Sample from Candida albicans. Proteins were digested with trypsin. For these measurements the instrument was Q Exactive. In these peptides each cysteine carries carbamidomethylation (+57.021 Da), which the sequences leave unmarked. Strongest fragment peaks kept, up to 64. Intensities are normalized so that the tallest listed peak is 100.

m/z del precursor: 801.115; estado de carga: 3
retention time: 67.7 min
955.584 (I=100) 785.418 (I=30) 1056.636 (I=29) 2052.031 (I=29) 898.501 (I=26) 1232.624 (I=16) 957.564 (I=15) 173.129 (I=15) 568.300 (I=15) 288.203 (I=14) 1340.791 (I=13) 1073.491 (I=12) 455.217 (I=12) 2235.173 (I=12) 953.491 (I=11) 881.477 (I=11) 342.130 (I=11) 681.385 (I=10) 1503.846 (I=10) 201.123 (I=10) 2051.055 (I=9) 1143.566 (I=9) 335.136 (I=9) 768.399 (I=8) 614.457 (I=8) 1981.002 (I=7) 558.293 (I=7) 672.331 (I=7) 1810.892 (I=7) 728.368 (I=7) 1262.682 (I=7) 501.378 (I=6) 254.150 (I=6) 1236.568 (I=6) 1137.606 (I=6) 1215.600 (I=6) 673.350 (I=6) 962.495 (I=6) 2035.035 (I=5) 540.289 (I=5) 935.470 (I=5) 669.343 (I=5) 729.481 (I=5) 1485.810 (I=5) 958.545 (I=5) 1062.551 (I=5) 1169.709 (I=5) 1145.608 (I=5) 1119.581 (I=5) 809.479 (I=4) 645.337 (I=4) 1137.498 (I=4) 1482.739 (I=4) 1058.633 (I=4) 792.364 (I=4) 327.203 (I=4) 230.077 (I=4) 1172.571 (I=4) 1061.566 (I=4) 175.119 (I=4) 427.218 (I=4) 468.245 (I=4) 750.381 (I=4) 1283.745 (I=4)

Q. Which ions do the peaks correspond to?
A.
  230.08 b2+
  327.20 int. VNL
  335.14 int. YGN
  342.13 int. PED
  455.22 int. PEDI
  501.38 y4+
  558.29 b5+
  568.30 int. PEDIL
  614.46 y5+
  672.33 b6+
  673.35 b12++
  681.39 int. PEDILL
  729.48 y6+
  768.40 b7-NH3+
  785.42 b7+
  881.48 b8-NH3+
  898.50 b8+
  955.58 y8+
  1056.64 y9+
  1061.57 b9+
  1169.71 y10+
  1215.60 b11-NH3+
  1232.62 b11+
  1283.75 y11+
  1340.79 y12+
  1485.81 y13-H2O+
  1503.85 y13+

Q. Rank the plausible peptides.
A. DNTKVNLIYGNLTPEDILLKK 99%

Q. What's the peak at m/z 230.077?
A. m/z 230.077 is b2+: the first 2 residues (DN), charge 1+.

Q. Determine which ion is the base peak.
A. The peak at m/z 955.584 is assigned to y8+, which represents the last 8 residues (PEDILLKK), charge 1+.

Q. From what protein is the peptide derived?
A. NADH-cytochrome b5 reductase 2 (MCR1, Q59M70), residues 187 to 207.

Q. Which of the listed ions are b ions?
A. b2, b5, b6, b7, b8, b9, b11 and b12.